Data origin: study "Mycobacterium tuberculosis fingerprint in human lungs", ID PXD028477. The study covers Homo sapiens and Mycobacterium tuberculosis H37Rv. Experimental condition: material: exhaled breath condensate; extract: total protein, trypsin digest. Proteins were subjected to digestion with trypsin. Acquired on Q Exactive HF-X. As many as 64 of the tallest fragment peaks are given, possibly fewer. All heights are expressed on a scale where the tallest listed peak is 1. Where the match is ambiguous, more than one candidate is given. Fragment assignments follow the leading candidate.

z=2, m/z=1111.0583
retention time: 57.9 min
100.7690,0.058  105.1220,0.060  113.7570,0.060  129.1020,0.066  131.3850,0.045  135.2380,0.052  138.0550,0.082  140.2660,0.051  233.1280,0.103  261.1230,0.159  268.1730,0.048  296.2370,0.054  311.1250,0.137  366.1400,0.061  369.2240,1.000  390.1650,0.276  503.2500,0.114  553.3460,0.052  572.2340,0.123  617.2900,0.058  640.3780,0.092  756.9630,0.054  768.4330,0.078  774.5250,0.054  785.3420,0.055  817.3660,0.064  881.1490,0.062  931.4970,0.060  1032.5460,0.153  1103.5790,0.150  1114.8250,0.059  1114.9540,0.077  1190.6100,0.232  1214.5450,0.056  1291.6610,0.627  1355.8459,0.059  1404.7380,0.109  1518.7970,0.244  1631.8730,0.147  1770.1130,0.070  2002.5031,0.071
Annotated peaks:
| m/z | ion |
|---|---|
| 369.2240 | y3 |
| 1291.6610 | y12 |
| 390.1650 | int. PYE |
| 1518.7970 | y14 |
| 1190.6100 | y11 |
| 261.1230 | int. PY |
| 1032.5460 | y9 |
| 1103.5790 | y10 |
| 1631.8730 | y15 |
| 572.2340 | b5-H2O |
| 503.2500 | int. PYEL |
| 1404.7380 | y13 |
| 233.1280 | int. PY-CO |
| 640.3780 | y6 |
| 768.4330 | y7 |
| 817.3660 | b7 |
| 931.4970 | y8 |
| 617.2900 | int. PYELN |
| 553.3460 | y5 |
Sequence: EAPYELNITSATYQSAIPPR (confidence 99%)
Elemental formula: C99H153N25O33
Protein: Immunogenic protein MPT64 (mpt64, P9WIN9)
Location: 88-107
Species: Mycobacterium tuberculosis
Residues whose order the peaks leave open: E1-E5, A16-I17, P18-R20